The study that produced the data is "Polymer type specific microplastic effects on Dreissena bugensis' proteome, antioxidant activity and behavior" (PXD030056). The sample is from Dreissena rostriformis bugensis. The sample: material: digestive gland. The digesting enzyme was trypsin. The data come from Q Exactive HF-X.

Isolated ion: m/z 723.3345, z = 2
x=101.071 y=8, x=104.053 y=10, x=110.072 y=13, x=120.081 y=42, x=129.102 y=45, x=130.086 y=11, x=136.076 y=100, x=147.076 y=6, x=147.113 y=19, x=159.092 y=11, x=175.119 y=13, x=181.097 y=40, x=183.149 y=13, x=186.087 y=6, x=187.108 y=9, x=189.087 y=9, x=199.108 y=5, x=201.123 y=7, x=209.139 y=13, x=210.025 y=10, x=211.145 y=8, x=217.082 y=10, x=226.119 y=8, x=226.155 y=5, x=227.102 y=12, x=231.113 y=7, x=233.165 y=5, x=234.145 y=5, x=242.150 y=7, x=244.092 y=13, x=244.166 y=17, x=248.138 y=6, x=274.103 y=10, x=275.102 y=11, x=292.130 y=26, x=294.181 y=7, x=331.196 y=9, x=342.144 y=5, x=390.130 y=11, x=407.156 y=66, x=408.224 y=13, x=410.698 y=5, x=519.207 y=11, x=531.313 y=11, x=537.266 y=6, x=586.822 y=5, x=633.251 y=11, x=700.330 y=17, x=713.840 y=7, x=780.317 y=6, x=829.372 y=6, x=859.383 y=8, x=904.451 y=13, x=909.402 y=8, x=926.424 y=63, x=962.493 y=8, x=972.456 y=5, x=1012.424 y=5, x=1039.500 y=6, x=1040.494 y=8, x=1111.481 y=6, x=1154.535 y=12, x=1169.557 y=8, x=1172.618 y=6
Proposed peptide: YQDLPEYENFK (prob. 99%)
Elemental formula: C67H92N14O22
Theoretical neutral mass: 1444.6511 Da
Explained intensity: 63%
Backbone bonds with an ion: 9 of 10
Protein match: Protein transport protein SEC23 (DPMN_096295, A0A9D4L8G5)
Residues: 674-684
Neutral mass: 1444.654 Da
Fragment matches: 101.071 (imm. Q) | 120.081 (imm. F) | 129.102 (y1-H2O) | 130.086 (y1-NH3) | 136.076 (imm. Y) | 147.113 (y1) | 183.149 (int. LP-CO) | 199.108 (int. PE-CO) | 211.145 (int. LP) | 227.102 (int. PE) | 244.092 (int. QD) | 275.102 (b2-NH3) | 292.130 (b2) | 294.181 (y2) | 390.130 (b3-NH3) | 407.156 (b3) | 408.224 (y3) | 519.207 (int. PEYE) | 537.266 (y4) | 633.251 (int. PEYEN) | 700.330 (y5) | 780.317 (int. PEYENF) | 829.372 (y6) | 909.402 (b7) | 926.424 (y7) | 1039.500 (y8) | 1040.494 (y8 M+1) | 1154.535 (y9)